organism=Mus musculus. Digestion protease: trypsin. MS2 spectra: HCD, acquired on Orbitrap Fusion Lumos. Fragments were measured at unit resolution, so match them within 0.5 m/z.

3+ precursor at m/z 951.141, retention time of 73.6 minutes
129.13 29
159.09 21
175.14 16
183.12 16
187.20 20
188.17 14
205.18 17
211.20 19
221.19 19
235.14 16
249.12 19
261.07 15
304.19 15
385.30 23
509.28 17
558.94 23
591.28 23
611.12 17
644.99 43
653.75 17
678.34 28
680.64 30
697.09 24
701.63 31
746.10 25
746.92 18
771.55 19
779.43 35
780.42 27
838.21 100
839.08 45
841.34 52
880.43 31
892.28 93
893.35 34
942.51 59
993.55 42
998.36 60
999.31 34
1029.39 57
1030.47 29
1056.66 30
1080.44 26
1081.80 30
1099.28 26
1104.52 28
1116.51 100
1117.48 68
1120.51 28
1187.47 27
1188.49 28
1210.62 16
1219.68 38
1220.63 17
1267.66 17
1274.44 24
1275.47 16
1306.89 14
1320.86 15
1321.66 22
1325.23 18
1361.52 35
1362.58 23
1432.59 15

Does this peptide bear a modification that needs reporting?
None.

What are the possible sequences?
1) GQLTNIVHGSVLSLASSASSTYSSAEER - confident, 99%

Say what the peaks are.
1116.51 (y10), 1117.48 (y10 M+1), 942.51 (y8), 1029.39 (y9), 841.34 (y7), 1219.68 (b12), 1361.52 (y13), 701.63 (b14-H2O 2+), 1030.47 (y9 M+1), 678.34 (y6), 1104.52 (y22-NH3 2+ or y22-H2O 2+), 1187.47 (y11), 746.10 (b15 2+), 1274.44 (y12), 591.28 (y5), 1362.58 (y13 M+1), 558.94 (y10 2+), 1220.63 (b12 M+1), 653.75 (b13 2+), 1275.47 (y12 M+1), 175.14 (y1), 1432.59 (y14), 304.19 (y2)

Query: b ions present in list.
b12, b13 and b15.

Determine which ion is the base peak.
m/z 1116.51, ion y10, the last 10 residues (SSTYSSAEER), charge 1+.